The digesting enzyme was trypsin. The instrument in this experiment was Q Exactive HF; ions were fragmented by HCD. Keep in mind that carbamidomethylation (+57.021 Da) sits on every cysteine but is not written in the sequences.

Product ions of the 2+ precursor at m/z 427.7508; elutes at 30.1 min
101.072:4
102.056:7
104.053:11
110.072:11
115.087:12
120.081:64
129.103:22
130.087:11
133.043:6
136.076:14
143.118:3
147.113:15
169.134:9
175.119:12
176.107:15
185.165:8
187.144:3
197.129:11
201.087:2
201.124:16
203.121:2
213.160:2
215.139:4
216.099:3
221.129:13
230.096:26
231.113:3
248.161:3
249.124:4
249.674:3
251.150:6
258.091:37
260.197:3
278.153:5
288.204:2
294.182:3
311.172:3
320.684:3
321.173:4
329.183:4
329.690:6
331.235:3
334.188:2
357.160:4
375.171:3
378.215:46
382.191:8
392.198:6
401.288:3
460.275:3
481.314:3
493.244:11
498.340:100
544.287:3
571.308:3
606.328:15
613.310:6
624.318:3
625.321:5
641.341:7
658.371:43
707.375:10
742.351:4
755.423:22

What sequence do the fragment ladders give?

The neutral mass is 853.487 Da for the 2+ precursor at m/z 427.7508.

The y ladder begins at 19.018 (water plus a proton) and is read from the C-terminus:
y1 175.119: +156.101 = R
y2 288.204: +113.085 = L/I
y3 401.288: +113.084 = L/I
y4 498.340: +97.052 = P
y5 658.371: +160.031 = C(+57.02)
y6 755.423: +97.052 = P
Intact peptide (MH+) less the final y ion: 99.07 = V

b series, N-terminal end first, starting from the mass of a proton (1.007):
b2 197.129: +196.122 = a gap that could be P + V
b3 357.160: +160.031 = C(+57.02)

The peptide assignment is VPCPLLR, for which the calculated mass is 853.484 Da. These steps cannot tell L from I.

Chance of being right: 0.99
Peak labels:
ion	m/z
y4	498.340
y6(2+)	378.215
y5	658.371
y6	755.423
y1	175.119
b2	197.129
a2	169.134
y5-NH3	641.341
immonium C(cam)	133.043
y5(2+)	329.690
b3	357.160
y5-NH3(2+)	321.173
y4-NH3	481.314
y3	401.288
y4(2+)	249.674
y2	288.204